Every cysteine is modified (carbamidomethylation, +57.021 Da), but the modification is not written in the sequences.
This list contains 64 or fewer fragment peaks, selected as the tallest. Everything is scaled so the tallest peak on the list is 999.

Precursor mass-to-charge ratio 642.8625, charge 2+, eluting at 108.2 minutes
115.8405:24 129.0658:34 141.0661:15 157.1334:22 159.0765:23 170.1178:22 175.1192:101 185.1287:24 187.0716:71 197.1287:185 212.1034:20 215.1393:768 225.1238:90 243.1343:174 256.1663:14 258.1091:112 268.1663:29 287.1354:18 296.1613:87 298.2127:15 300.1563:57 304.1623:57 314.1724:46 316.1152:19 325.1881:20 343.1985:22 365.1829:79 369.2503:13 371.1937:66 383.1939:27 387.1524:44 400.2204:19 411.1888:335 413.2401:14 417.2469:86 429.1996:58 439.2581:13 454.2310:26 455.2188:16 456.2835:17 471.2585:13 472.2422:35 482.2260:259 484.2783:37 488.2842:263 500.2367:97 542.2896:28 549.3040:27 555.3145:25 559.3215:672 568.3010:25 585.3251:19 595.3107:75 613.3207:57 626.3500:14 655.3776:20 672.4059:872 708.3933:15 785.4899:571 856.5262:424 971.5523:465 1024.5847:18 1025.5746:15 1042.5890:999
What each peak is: 175.1192 is y1; 304.1623 is y2; 417.2469 is y3; 488.2842 is y4; 559.3215 is y5; 672.4059 is y6; 785.4899 is y7; 856.5262 is y8; 971.5523 is y9; 1042.5890 is y10; 243.1343 is b2; 314.1724 is b3; 429.1996 is b4; 500.2367 is b5; 613.3207 is b6; 287.1354 is y2-NH3; 400.2204 is y3-NH3; 471.2585 is y4-NH3; 542.2896 is y5-NH3; 655.3776 is y6-NH3; 1024.5847 is y10-H2O; 1025.5746 is y10-NH3; 225.1238 is b2-H2O; 296.1613 is b3-H2O; 411.1888 is b4-H2O; 482.2260 is b5-H2O; 595.3107 is b6-H2O; 708.3933 is b7-H2O; 215.1393 is a2; 472.2422 is a5; 585.3251 is a6; 157.1334 is internal IA-CO; 159.0765 is internal AD-CO; 185.1287 is internal IA; 187.0716 is internal AD; 256.1663 is internal LAA; 258.1091 is internal ADA; 298.2127 is internal ALL; 300.1563 is internal IAD; 369.2503 is internal ALLA; 371.1937 is internal IADA; 413.2401 is internal DALL
Possible sequences:
1) EIADALLAALER | 99%
PTMs: none
Molecular formula: C56H97N15O19
Calculated mass: 1283.7085 Da
Precursor mass error: +1.5 ppm
Bond coverage: 10 of 11

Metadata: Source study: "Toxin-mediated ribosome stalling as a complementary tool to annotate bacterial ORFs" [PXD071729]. This sample is of Mycobacterium tuberculosis H37Rv origin. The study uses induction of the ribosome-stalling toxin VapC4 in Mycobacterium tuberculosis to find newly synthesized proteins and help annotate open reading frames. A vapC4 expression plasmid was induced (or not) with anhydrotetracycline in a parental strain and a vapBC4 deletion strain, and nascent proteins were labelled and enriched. Proteolytic enzyme: trypsin. Instrument for these spectra: Orbitrap Eclipse.